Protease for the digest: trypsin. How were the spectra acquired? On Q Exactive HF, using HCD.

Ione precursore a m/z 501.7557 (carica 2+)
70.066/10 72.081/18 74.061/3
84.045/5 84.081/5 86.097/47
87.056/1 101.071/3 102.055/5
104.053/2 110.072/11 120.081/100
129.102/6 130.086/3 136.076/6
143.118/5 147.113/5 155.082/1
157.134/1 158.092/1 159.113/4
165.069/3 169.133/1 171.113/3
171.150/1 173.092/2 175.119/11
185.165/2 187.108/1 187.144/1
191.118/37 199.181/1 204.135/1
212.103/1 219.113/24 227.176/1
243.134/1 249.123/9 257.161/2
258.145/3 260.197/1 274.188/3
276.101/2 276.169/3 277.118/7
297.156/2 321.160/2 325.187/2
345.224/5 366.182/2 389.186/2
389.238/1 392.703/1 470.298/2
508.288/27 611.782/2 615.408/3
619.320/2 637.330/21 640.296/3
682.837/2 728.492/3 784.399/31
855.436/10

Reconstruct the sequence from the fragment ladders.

A precursor at m/z 501.7557 with charge 2+ means a neutral mass of 1001.497 Da.

y series, reading in from the C-terminus, initial value water plus a proton (19.018):
y1 175.119: +156.101 = R
y2 274.188: +99.069 = V
y3 345.224: +71.036 = A
y4 508.288: +163.064 = Y
y5 637.330: +129.042 = E
y6 784.399: +147.069 = F
y7 855.436: +71.037 = A
Final y -> MH+: 147.07 = F

Take a proton (1.007) as the start and read the b series from the N-terminus:
b2 219.113: +218.106 = a gap (could be A + F, in either order)
b3 366.182: +147.069 = F

It matches FAFEYAVR, which is 1001.497 Da by calculation.

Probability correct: 99%
What each peak is: 175.119 (y1), 274.188 (y2), 345.224 (y3), 508.288 (y4), 637.330 (y5), 784.399 (y6), 392.703 (y6++), 855.436 (y7), 219.113 (b2), 366.182 (b3), 158.092 (y1-NH3), 257.161 (y2-NH3), 619.320 (y5-H2O), 191.118 (a2), 143.118 (internal-AV-CO), 171.113 (internal-AV), 249.123 (internal-FE-CO), 277.118 (internal-FE), 72.081 (imm V), 84.045 (imm E-H2O), 102.055 (imm E), 120.081 (imm F), 136.076 (imm Y)
Another precursor seems to contribute: M(ox)QIILLEK (2+, m/z 502.30): 147.113 (y1), 276.101 (b2), 389.186 (b3), 389.238 (y3), 615.408 (y5), 728.492 (y6)